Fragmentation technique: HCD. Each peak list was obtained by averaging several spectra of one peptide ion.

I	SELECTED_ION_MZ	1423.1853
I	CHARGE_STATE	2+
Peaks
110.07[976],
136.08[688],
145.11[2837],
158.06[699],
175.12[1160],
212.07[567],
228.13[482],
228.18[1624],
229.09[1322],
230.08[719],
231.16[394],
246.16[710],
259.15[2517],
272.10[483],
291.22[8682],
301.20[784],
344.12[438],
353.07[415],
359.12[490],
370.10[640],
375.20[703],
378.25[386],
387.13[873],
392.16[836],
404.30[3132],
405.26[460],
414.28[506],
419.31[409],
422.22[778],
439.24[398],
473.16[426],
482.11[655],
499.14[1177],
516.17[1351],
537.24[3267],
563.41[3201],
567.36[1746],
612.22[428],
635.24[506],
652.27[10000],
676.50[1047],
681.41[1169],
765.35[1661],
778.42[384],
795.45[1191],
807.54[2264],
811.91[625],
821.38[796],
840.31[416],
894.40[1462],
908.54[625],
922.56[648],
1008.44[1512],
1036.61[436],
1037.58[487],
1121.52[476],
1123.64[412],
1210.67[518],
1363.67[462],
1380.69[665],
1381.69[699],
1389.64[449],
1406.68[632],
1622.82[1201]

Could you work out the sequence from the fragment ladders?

Converting the precursor at m/z 1423.1853 (2+) to neutral mass gives 2844.356 Da.

Starting from water plus a proton (19.018), the y series reads from the C-terminus:
y1 291.22: +272.20 = K(+144.10)
y2 563.41: +272.19 = K(+144.10)
y3 676.50: +113.09 = L/I
y4 807.54: +131.04 = M
y5 922.56: +115.02 = D
y6 1036.61: +114.05 = N
y7 1123.64: +87.03 = S
y8 1210.67: +87.03 = S
End of the y ladder to MH+: 1634.69 = an unread stretch

b ions, from the N-terminus, starting at a proton (1.007):
b1 259.15: +258.14 = N with the terminal +144.10
b2 422.22: +163.07 = Y
b3 537.24: +115.02 = D
b4 652.27: +115.03 = D
b5 765.35: +113.08 = L/I
b6 894.40: +129.05 = E
b7 1008.44: +114.04 = N
b8 1121.52: +113.08 = L/I

Across the two ladders, b 1121.52 to the complement of y 1210.67: 514.18 = an unread stretch

Combined: [iTRAQ4plex]-NYDDLENL[gap 514.18]SSNDMLK[iTRAQ4plex]K[iTRAQ4plex]. These steps give only the mass of each gap. Any L could be I.

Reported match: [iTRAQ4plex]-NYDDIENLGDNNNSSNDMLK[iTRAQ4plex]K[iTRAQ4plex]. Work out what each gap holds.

514.18: GDNNN, 514.177 by calculation
Calculated mass 2844.356 Da; observed 2844.356 Da.

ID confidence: high, 99%
Matched peaks: 136.08 is imm Y | 145.11 is cleaved tag | 228.13 is int. NL | 229.09 is int. NN | 230.08 is int. DN | 231.16 is a(1) | 259.15 is b(1) | 291.22 is y(1) | 344.12 is int. DNN | 422.22 is b(2) | 537.24 is b(3) | 563.41 is y(2) | 635.24 is b(4)-NH3 | 652.27 is b(4) | 676.50 is y(3) | 765.35 is b(5) | 807.54 is y(4) | 894.40 is b(6) | 922.56 is y(5) | 1008.44 is b(7) | 1036.61 is y(6) | 1121.52 is b(8) | 1123.64 is y(7) | 1210.67 is y(8)